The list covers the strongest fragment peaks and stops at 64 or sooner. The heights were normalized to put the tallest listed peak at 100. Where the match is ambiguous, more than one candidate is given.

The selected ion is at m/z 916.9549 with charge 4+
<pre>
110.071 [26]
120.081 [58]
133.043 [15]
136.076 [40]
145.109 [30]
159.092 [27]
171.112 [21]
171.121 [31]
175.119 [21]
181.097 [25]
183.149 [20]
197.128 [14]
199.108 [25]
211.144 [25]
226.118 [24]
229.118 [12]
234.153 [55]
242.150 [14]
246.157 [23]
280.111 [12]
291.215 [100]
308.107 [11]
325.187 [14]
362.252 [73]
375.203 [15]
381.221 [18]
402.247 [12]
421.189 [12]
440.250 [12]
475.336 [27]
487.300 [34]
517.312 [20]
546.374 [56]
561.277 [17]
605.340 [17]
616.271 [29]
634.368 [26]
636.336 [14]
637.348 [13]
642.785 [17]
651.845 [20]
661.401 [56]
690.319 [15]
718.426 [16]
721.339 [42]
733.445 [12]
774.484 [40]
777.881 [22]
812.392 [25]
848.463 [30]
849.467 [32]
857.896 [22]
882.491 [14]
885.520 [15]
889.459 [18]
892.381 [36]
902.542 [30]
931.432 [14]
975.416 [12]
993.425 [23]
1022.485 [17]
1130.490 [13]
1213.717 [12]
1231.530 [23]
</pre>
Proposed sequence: [iTRAQ4plex]-TWEESDTHTPLIC[Carbamidomethyl]FLSMGSDPTIQIDALAK[iTRAQ4plex] [very strong, 99%]
Mods: an iTRAQ 4-plex tag on the N-terminus, carbamidomethylation on C13 and an iTRAQ 4-plex tag on K30
Calculated monoisotopic mass: 3663.8044 Da
Explained intensity: 66%
Cleavages seen: 19 of 29
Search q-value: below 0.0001
From protein: Dynein axonemal heavy chain 8 (Dnah8, Q91XQ0)
Species: Mus musculus
Measured neutral mass: 3663.790 Da
Residues the ladder does not order: W2-E3, S5-D6, P10-L11, L15-D20, P21-I23
Matched peaks: 291.215: y1, 362.252: y2, 120.081: Imm-F, 661.401: y5, 546.374: y4, 721.339: b11++, 774.484: y6, 892.381: b6, 145.109: intact tag, 902.542: y7, 616.271: b9++, 475.336: y3, 159.092: Imm-W, 110.071: Imm-H, 181.097: internal TP-H2O, 211.144: internal PL, 199.108: internal TP, 1231.530: b9, 993.425: b7, 246.157: b1, 857.896: b13++, 777.881: b12++, 171.112: internal TP-CO, 183.149: internal PL-CO, 561.277: b3, 1022.485: b16-H2O++, 885.520: y7-NH3, 690.319: b4, 133.043: Imm-C(cam), 242.150: internal IQ, 931.432: b14++, 1130.490: b8, 229.118: internal ID, 1213.717: y10, 421.189: internal IC[Carbamidomethyl]F, 280.111: internal C[Carbamidomethyl]F-CO, 975.416: b7-H2O, 440.250: internal PTIQ, 308.107: internal C[Carbamidomethyl]F

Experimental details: The sample was sourced from Mus musculus. Sample conditions: material: sperm; itraq mix: Cmtm4 knockout and wild type. Enzymatic digestion was performed using trypsin. Recorded on Q Exactive.